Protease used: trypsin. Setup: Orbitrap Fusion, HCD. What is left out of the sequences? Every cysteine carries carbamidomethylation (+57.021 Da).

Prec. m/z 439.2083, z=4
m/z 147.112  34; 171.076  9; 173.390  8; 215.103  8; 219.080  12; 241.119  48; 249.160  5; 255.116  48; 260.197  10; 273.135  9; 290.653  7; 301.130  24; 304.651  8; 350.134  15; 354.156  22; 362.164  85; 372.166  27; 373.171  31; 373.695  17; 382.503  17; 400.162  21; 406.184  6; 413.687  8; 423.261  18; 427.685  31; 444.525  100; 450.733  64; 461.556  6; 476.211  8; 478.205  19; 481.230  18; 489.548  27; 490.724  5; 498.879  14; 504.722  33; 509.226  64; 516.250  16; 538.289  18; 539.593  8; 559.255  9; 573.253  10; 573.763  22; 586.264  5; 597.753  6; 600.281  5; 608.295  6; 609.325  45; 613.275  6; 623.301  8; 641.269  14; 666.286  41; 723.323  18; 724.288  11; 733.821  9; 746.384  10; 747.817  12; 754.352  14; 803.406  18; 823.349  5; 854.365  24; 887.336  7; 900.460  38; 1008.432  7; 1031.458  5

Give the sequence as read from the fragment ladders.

Charge 4+ and m/z 439.2083 put the neutral mass of the precursor at 1752.804 Da.

y series, C-terminal end first, starting from the mass of water plus a proton (19.018):
y1 147.112: +128.094 = K
y2 260.197: +113.085 = L/I
y3 423.261: +163.064 = Y
y4 538.289: +115.028 = D
y5 609.325: +71.036 = A
y6 746.384: +137.059 = H
y7 803.406: +57.022 = G
y8 900.460: +97.054 = P
From the last y ion up to MH+: 853.35 = a gap that this step does not resolve

b ions read from the N-terminal end; the starting point is a proton (1.007):
b2 301.130: +300.123 = perhaps H + Y, or N + W (order unknown)
b3 372.166: +71.036 = A
b4 509.226: +137.060 = H
b5 608.295: +99.069 = V
b6 723.323: +115.028 = D
b7 854.365: +131.042 = M
b9 1008.432: +154.067 = perhaps G + P (order unknown)

Sequence with mass gaps: [300.123 Da]AHVDMPGHADYLK. L = Leu or Ile.

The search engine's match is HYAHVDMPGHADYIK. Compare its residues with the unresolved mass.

Gap 300.123 -> HY (300.122)
Calculated mass 1752.804 Da; observed 1752.804 Da.

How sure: firm
Marked peaks: 147.112: y1, 215.103: int VD, 255.116: b4^2, 260.197: y2, 273.135: a2, 301.130: b2, 304.651: b5^2, 350.134: int ADY, 354.156: b3-18, 362.164: b6^2, 372.166: b3, 373.695: y6^2, 382.503: b10^3, 406.184: b11^3, 423.261: y3, 427.685: b7^2, 444.525: b12^3, 450.733: y8^2, 461.556: y12^3, 476.211: b8^2, 478.205: int PGHAD, 481.230: a4, 498.879: b13^3, 504.722: b9^2, 509.226: b4, 516.250: y9^2, 538.289: y4, 539.593: y14^3, 573.253: b10^2, 573.763: y10^2, 608.295: b5, 609.325: y5, 623.301: y11^2, 641.269: int PGHADY, 666.286: b12^2, 723.323: b6, 746.384: y6, 747.817: b13^2, 803.406: y7, 854.365: b7, 900.460: y8, 1008.432: b9